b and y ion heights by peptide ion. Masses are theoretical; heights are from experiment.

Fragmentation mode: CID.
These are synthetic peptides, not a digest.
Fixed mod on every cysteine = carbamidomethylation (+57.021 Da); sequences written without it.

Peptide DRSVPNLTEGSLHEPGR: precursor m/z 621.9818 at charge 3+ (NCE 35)
1406.702 Th, 44 y13
1309.650 Th, 33 y12
1269.643 Th, 1699 b12
1195.607 Th, 28 y11
1156.559 Th, 1003 b11
1082.522 Th, 1209 y10
1069.527 Th, 540 b10
1012.506 Th, 1802 b9
981.475 Th, 2198 y9
883.463 Th, 1465 b8
852.432 Th, 3933 y8
845.413 Th, 1405 b16(2+)
816.902 Th, 360 b15(2+)
796.905 Th, 1090 y15(2+)
795.411 Th, 1470 y7
782.416 Th, 2644 b7
768.376 Th, 10000 b14(2+)
753.389 Th, 530 y14(2+)
708.379 Th, 1704 y6
703.855 Th, 6353 y13(2+)
669.331 Th, 3535 b6
655.328 Th, 201 y12(2+)
635.325 Th, 231 b12(2+)
598.307 Th, 1097 y11(2+)
595.295 Th, 8252 y5
578.783 Th, 1681 b11(2+)
555.289 Th, 695 b5
541.765 Th, 1234 y10(2+)
535.267 Th, 834 b10(2+)
506.757 Th, 488 b9(2+)
491.241 Th, 1349 y9(2+)
458.236 Th, 6421 y4
442.235 Th, 1167 b8(2+)
426.720 Th, 2126 y8(2+)
398.209 Th, 835 y7(2+)
391.711 Th, 797 b7(2+)
359.167 Th, 318 b3
354.693 Th, 955 y6(2+)
335.169 Th, 201 b6(2+)
329.193 Th, 8633 y3
298.151 Th, 2496 y5(2+)
278.148 Th, 87 b5(2+)
272.135 Th, 290 b2
232.140 Th, 133 y2
229.622 Th, 122 y4(2+)
180.087 Th, 13 b3(2+)
175.119 Th, 129 y1

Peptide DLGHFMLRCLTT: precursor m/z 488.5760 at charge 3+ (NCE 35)
1041.522 Th, 2 y8
970.493 Th, 4 b8
894.454 Th, 10 y7
814.392 Th, 8 b7
763.413 Th, 31 y6
701.308 Th, 25 b6
674.847 Th, 170 y11(2+)
672.831 Th, 10000 b11(2+)
650.329 Th, 190 y5
622.307 Th, 1059 b10(2+)
618.305 Th, 816 y10(2+)
589.794 Th, 16 y9(2+)
570.267 Th, 19 b5
565.765 Th, 33 b9(2+)
521.265 Th, 8 y8(2+)
494.228 Th, 12 y4
485.750 Th, 2 b8(2+)
447.730 Th, 34 y7(2+)
423.199 Th, 31 b4
407.699 Th, 82 b7(2+)
382.210 Th, 15 y6(2+)
351.157 Th, 41 b6(2+)
334.197 Th, 8 y3
286.140 Th, 10 b3
229.118 Th, 237 b2
221.113 Th, 169 y2
212.103 Th, 5 b4(2+)

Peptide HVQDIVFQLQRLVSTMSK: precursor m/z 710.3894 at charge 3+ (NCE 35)
1576.896 Th, 38 b13
1536.857 Th, 59 y13
1437.788 Th, 88 y12
1364.743 Th, 10 b11
1290.720 Th, 152 y11
1208.642 Th, 154 b10
1162.661 Th, 121 y10
1080.584 Th, 261 b9
1049.577 Th, 205 y9
996.551 Th, 3127 y17(2+)
992.028 Th, 495 b17(2+)
967.500 Th, 409 b8
948.512 Th, 3318 b16(2+)
947.017 Th, 10000 y16(2+)
921.519 Th, 706 y8
839.441 Th, 287 b7
832.468 Th, 707 b14(2+)
825.474 Th, 1215 y14(2+)
788.952 Th, 1951 b13(2+)
768.932 Th, 1198 y13(2+)
765.417 Th, 310 y7
739.417 Th, 983 b12(2+)
719.398 Th, 411 y12(2+)
692.373 Th, 8281 b6
682.875 Th, 2294 b11(2+)
652.333 Th, 538 y6
645.864 Th, 1120 y11(2+)
604.825 Th, 549 b10(2+)
593.304 Th, 720 b5
553.265 Th, 1013 y5
525.292 Th, 317 y9(2+)
484.253 Th, 247 b8(2+)
480.220 Th, 610 b4
466.233 Th, 519 y4
461.263 Th, 232 y8(2+)
420.224 Th, 129 b7(2+)
383.212 Th, 180 y7(2+)
365.193 Th, 343 b3
365.185 Th, 343 y3
326.670 Th, 941 y6(2+)
297.156 Th, 179 b5(2+)
277.136 Th, 168 y5(2+)
237.135 Th, 956 b2
234.145 Th, 243 y2
233.620 Th, 210 y4(2+)

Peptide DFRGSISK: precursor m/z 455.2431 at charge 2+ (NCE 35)
763.373 Th, 1028 b7
676.341 Th, 1028 b6
647.383 Th, 57 y6
563.257 Th, 111 b5
491.282 Th, 133 y5
476.225 Th, 17 b4
434.261 Th, 36 y4
419.204 Th, 78 b3
397.730 Th, 10000 y7(2+)
382.190 Th, 219 b7(2+)
347.229 Th, 42 y3
338.674 Th, 4 b6(2+)
324.195 Th, 127 y6(2+)
282.132 Th, 3 b5(2+)
263.103 Th, 22 b2
246.145 Th, 1 y5(2+)
234.145 Th, 367 y2
147.113 Th, 234 y1